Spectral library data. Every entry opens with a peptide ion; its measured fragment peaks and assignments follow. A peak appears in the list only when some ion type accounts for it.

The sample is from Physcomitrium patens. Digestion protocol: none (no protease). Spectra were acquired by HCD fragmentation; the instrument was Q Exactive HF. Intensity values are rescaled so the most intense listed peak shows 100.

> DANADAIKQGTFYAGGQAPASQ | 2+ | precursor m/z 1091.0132
1) 169.097(4) "int. AP"
2) 186.087(2) "int. AN"
3) 216.098(2) "y2-H2O"
4) 217.082(3) "y2-NH3"
5) 234.108(21) "y2"
6) 240.134(2) "int. APA"
7) 256.129(12) "int. PAS"
8) 301.114(4) "b3"
9) 305.145(3) "y3"
10) 314.146(3) "int. AGGQ"
11) 327.166(3) "int. APAS"
12) 372.151(4) "b4"
13) 384.188(9) "y4-H2O"
14) 402.198(100) "y4"
15) 455.224(2) "y5-H2O"
16) 469.167(2) "b5-H2O"
17) 473.236(26) "y5"
18) 487.179(4) "b5"
19) 541.190(5) "b6-NH3"
20) 558.216(11) "b6"
21) 654.274(6) "b7-NH3"
22) 671.300(8) "b7"
23) 715.337(6) "y8"
24) 786.374(5) "y9"
25) 881.413(2) "b18-H2O²⁺"
26) 881.914(3) "b18-H2O²⁺+i"
27) 890.420(6) "b18²⁺"
28) 910.433(2) "b9-NH3"
29) 927.454(9) "b9"
30) 949.437(5) "y10"
31) 984.475(2) "b10"
32) 1085.521(2) "b11"
33) 1214.580(2) "b12-H2O"
34) 1232.589(3) "b12"
35) 1395.652(4) "b13"
36) 1449.672(2) "b14-NH3"
37) 1466.688(5) "b14"
38) 1510.726(8) "y15"
39) 1523.715(2) "b15"
40) 1524.711(2) "b15+i"
41) 1580.731(2) "b16"
42) 1623.810(3) "y16"
43) 1694.840(2) "y17"
44) 1708.788(7) "b17"
45) 1751.831(3) "a18"
46) 1752.834(3) "a18+i"
47) 1761.816(4) "b18-H2O"
48) 1762.811(5) "b18-NH3"
49) 1779.825(19) "b18"
Probability correct: 99%

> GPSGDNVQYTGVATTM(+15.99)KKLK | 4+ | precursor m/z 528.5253
1) 185.092(7) "int. PS"
2) 237.124(9) "int. YT-CO"
3) 242.114(6) "b3"
4) 247.108(6) "int. YT-H2O"
5) 260.197(6) "y2"
6) 265.119(7) "int. YT"
7) 396.152(18) "b5-H2O"
8) 414.162(9) "b5"
9) 468.781(23) "y8²⁺"
10) 510.194(11) "b6-H2O"
11) 511.179(21) "b6-NH3"
12) 514.828(6) "y10-CH4SO²⁺"
13) 518.315(6) "y9²⁺"
14) 518.816(6) "y9²⁺+i"
15) 537.820(9) "y10-H2O²⁺"
16) 546.826(69) "y10²⁺"
17) 565.352(10) "y11-CH4SO²⁺"
18) 588.344(9) "y11-H2O²⁺"
19) 597.350(64) "y11²⁺"
20) 609.261(6) "b7-H2O"
21) 610.247(32) "b7-NH3"
22) 627.273(22) "b7"
23) 646.883(18) "y12-CH4SO²⁺"
24) 669.876(24) "y12-H2O²⁺"
25) 678.881(100) "y12²⁺"
26) 733.905(19) "y13-H2O²⁺"
27) 734.399(46) "y13-NH3²⁺"
28) 737.321(7) "b8-H2O"
29) 738.306(15) "b8-NH3"
30) 742.910(36) "y13²⁺"
31) 755.332(20) "b8"
32) 764.469(7) "y6"
33) 865.516(10) "y7"
34) 872.556(10) "y8-CH4SO"
35) 918.392(5) "b9"
36) 936.554(20) "y8"
37) 1092.641(8) "y10"
Probability correct: 99%